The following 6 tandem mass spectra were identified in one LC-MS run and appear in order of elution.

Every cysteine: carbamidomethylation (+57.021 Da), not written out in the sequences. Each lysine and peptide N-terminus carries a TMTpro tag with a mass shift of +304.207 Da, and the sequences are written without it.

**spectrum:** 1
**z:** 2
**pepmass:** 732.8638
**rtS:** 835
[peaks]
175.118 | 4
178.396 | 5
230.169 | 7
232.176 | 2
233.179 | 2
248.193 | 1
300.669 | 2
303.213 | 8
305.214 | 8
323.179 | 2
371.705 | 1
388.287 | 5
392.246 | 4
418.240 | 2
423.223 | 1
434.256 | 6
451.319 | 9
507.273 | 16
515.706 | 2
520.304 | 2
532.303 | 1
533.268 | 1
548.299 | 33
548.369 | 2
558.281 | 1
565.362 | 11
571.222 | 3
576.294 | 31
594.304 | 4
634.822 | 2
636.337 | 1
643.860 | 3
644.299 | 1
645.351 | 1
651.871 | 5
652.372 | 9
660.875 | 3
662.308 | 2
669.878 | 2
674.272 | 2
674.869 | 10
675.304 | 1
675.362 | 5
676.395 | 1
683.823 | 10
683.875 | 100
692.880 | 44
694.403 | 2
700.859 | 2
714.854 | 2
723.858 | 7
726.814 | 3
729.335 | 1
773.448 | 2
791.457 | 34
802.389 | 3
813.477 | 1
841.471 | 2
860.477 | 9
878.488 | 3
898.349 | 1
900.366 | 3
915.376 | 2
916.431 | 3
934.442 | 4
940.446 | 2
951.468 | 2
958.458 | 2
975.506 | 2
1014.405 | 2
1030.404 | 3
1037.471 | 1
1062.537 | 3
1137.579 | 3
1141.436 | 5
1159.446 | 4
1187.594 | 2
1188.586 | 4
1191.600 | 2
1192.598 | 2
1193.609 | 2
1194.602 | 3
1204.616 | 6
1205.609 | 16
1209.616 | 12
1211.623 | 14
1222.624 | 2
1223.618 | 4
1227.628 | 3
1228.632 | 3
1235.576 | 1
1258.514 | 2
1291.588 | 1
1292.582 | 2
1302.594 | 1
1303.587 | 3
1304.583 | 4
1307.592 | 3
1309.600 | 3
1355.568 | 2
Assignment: SDS(ph)PENK - 99%
Chemical formula: C46[13C]14H100N11[15N]4O24P | Intensity explained: 43% | Residues the ladder does not order: none
Peak annotations: 305.214 [intact tag] | 392.246 [b1] | 451.319 [y1] | 507.273 [b2] | 565.362 [y2] | 576.294 [b3-H3PO4] | 674.272 [b3] | 676.395 [y3-H2O] | 683.875 [precursor-H3PO4^2] | 694.403 [y3] | 723.858 [precursor-H2O^2] | 773.448 [y4-H2O] | 791.457 [y4] | 802.389 [b5-H3PO4] | 860.477 [y5-H3PO4] | 900.366 [b5] | 916.431 [b6-H3PO4] | 940.446 [y5-H2O] | 958.458 [y5] | 975.506 [y6-H3PO4] | 1014.405 [b6]

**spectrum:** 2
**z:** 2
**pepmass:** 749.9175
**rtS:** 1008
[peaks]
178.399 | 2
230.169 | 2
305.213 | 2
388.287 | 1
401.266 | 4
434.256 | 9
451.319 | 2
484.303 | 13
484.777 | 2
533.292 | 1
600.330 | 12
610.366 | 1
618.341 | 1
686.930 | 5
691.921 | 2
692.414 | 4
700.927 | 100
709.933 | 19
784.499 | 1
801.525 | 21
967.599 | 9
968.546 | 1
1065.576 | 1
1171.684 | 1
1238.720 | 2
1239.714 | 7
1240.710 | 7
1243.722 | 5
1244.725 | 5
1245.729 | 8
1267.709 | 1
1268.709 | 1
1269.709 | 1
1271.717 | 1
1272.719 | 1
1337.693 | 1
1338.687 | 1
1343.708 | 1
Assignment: EPS(ph)PPRK - 90%
Chemical formula: C51[13C]14H110N13[15N]4O20P | Intensity explained: 67% | Residues the ladder does not order: P2-S3, P4-R6
Peak annotations: 305.213 [intact tag] | 401.266 [y4^2] | 434.256 [b1] | 451.319 [y1] | 484.303 [y6-H3PO4^2] | 533.292 [y6^2] | 600.330 [b3-H3PO4] | 700.927 [precursor-H3PO4^2] | 784.499 [y4-NH3] | 801.525 [y4] | 967.599 [y6-H3PO4] | 1065.576 [y6]

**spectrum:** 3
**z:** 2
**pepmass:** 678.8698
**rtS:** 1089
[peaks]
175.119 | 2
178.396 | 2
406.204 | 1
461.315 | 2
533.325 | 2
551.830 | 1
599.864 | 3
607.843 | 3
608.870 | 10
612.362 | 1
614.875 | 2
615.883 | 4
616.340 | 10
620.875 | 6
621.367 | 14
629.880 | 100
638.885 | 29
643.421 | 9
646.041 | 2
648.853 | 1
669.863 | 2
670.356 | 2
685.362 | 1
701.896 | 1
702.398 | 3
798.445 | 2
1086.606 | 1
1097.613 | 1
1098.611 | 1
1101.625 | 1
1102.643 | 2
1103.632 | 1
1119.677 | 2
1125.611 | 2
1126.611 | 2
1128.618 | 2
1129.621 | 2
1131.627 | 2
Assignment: S(ph)LRLPSGSR - 90%
Chemical formula: C48[13C]7H99N16[15N]2O19P | Intensity explained: 53% | Residues the ladder does not order: S1-R3, L4-P5, S6-S8
Peak annotations: 175.119 [y1] | 406.204 [y4] | 616.340 [y6] | 629.880 [precursor-H3PO4^2] | 643.421 [b3-H3PO4] | 669.863 [precursor-H2O^2] | 670.356 [precursor-NH3^2]

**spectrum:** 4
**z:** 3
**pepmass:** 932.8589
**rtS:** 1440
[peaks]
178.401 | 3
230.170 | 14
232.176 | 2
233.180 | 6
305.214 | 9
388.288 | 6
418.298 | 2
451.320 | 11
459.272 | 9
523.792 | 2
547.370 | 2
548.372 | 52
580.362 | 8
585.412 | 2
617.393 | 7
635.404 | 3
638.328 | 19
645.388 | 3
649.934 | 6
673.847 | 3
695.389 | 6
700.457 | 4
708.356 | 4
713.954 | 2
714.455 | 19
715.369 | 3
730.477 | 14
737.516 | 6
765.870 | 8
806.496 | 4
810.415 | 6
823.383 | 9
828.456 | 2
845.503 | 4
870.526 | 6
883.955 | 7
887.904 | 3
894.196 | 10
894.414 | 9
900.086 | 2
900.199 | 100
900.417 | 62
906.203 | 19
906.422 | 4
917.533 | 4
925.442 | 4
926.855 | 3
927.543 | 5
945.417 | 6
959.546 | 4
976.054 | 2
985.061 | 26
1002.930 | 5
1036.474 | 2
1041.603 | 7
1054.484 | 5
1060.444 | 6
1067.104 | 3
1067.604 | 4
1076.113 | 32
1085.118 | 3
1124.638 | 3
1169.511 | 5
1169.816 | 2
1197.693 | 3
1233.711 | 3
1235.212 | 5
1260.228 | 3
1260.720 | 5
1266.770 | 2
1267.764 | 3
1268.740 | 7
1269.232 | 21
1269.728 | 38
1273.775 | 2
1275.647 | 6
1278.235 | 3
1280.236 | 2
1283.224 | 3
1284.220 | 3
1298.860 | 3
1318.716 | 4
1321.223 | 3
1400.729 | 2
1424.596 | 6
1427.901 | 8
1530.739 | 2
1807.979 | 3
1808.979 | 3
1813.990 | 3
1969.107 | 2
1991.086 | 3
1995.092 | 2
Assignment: KKEEPSQNDIS(ph)PK - 99%
Chemical formula: C95[13C]28H207N22[15N]8O39P | Intensity explained: 45% | Residues the ladder does not order: P5-S6
Peak annotations: 305.214 [intact tag] | 451.320 [y1] | 548.372 [y2] | 585.412 [b2^2] | 617.393 [y3-H3PO4] | 649.934 [b3^2] | 714.455 [b4^2] | 715.369 [y3] | 730.477 [y4-H3PO4] | 737.516 [b1] | 806.496 [b6^2] | 828.456 [y4] | 845.503 [y5-H3PO4] | 870.526 [b7^2] | 900.199 [precursor-H3PO4^3] | 926.855 [precursor-H2O^3] | 927.543 [b8^2] | 959.546 [y6-H3PO4] | 976.054 [b9-H2O^2] | 985.061 [b9^2] | 1041.603 [b10^2] | 1076.113 [b11-H3PO4^2] | 1124.638 [b12-H3PO4^2] | 1169.816 [b2] | 1298.860 [b3] | 1400.729 [y10-H3PO4] | 1427.901 [b4] | 1969.107 [b9]

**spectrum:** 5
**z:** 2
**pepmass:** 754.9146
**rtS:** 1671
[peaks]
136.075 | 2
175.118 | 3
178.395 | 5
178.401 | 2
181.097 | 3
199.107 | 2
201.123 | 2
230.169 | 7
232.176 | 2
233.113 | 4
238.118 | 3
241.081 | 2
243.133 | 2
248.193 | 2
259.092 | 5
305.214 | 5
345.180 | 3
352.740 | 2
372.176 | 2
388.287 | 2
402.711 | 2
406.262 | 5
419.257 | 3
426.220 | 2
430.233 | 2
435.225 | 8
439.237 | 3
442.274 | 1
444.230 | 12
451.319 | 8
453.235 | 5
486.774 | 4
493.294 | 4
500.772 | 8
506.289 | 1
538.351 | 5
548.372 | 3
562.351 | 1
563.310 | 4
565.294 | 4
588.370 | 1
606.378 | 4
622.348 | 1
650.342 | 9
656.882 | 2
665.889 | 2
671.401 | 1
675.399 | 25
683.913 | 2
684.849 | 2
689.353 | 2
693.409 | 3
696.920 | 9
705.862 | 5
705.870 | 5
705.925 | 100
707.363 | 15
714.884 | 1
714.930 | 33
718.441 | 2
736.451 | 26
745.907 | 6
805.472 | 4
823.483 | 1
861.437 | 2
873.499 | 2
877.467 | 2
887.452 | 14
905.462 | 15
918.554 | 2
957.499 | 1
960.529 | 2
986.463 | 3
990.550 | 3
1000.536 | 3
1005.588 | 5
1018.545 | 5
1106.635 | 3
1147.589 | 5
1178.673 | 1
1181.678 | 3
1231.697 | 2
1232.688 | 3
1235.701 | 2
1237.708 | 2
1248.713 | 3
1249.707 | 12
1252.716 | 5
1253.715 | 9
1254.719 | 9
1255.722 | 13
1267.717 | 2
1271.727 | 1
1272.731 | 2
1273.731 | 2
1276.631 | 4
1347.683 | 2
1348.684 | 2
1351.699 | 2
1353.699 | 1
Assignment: TSLS(ph)PTSK - 98%
Chemical formula: C50[13C]14H112N11[15N]4O23P | Intensity explained: 37% | Residues the ladder does not order: P5-T6
Peak annotations: 305.214 [intact tag] | 406.262 [b1] | 451.319 [y1] | 493.294 [b2] | 538.351 [y2] | 588.370 [b3-H2O] | 606.378 [b3] | 675.399 [b4-H3PO4] | 705.925 [precursor-H3PO4^2] | 718.441 [y4-H2O] | 736.451 [y4] | 745.907 [precursor-H2O^2] | 805.472 [y5-H3PO4] | 873.499 [b6-H3PO4] | 918.554 [y6-H3PO4] | 960.529 [b7-H3PO4] | 1005.588 [y7-H3PO4]

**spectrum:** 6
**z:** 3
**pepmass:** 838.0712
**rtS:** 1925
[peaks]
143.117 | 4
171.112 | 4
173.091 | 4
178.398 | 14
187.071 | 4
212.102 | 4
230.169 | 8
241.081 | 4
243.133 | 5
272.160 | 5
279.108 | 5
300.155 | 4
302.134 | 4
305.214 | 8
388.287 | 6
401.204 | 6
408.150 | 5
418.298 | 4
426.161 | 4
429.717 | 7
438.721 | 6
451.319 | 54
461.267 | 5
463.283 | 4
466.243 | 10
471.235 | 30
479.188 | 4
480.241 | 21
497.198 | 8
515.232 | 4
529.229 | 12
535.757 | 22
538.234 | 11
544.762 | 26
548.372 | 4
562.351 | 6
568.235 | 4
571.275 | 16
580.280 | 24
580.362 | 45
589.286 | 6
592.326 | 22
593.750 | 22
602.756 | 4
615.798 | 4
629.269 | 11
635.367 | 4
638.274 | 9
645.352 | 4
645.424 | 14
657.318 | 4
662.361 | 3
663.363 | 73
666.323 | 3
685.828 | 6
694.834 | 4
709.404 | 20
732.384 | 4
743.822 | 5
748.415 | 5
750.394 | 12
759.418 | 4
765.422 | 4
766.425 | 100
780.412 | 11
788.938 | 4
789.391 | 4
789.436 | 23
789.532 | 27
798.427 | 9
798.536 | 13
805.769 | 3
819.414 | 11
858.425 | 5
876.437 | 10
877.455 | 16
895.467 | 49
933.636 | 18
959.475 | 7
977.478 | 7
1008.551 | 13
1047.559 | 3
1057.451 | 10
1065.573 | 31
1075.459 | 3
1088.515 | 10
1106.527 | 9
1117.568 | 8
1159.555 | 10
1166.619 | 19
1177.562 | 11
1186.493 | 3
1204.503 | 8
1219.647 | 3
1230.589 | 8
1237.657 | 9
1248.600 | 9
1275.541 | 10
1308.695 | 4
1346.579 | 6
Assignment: GTEASS(ph)GTEAATGLEGEEK - 98%
Chemical formula: C88[13C]14H169N22[15N]4O44P | Intensity explained: 55% | Residues the ladder does not order: G1-T2, S6-T8
Peak annotations: 143.117 [int(GL-CO)] | 171.112 [int(GL)] | 173.091 [int(AT)] | 187.071 [int(EG)] | 243.133 [int(LE)] | 272.160 [int(TGL)] | 300.155 [int(GLE)] | 302.134 [int(TEA)] | 305.214 [intact tag] | 401.204 [int(TGLE)] | 451.319 [y1] | 463.283 [b2] | 562.351 [y2-H2O] | 580.362 [y2] | 592.326 [b3] | 635.367 [a4] | 645.352 [b4-H2O] | 663.363 [b4] | 709.404 [y3] | 732.384 [b5-H2O] | 748.415 [y4-H2O] | 750.394 [b5] | 766.425 [y4] | 819.414 [b6-H3PO4] | 876.437 [b7-H3PO4] | 877.455 [y5-H2O] | 895.467 [y5] | 977.478 [b8-H3PO4] | 1008.551 [y6] | 1047.559 [y7-H2O] | 1057.451 [b8-H2O] | 1065.573 [y7] | 1075.459 [b8] | 1106.527 [b9-H3PO4] | 1166.619 [y8] | 1177.562 [b10-H3PO4] | 1186.493 [b9-H2O] | 1204.503 [b9] | 1219.647 [y9-H2O] | 1237.657 [y9] | 1248.600 [b11-H3PO4] | 1275.541 [b10] | 1308.695 [y10] | 1346.579 [b11]

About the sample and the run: Material from Homo sapiens was analysed. Conditions of this sample: extract: phosphopeptide enrichment (Fe-NTA). The digest was prepared with trypsin. Mass spectrometer Orbitrap Fusion Lumos, fragmentation HCD.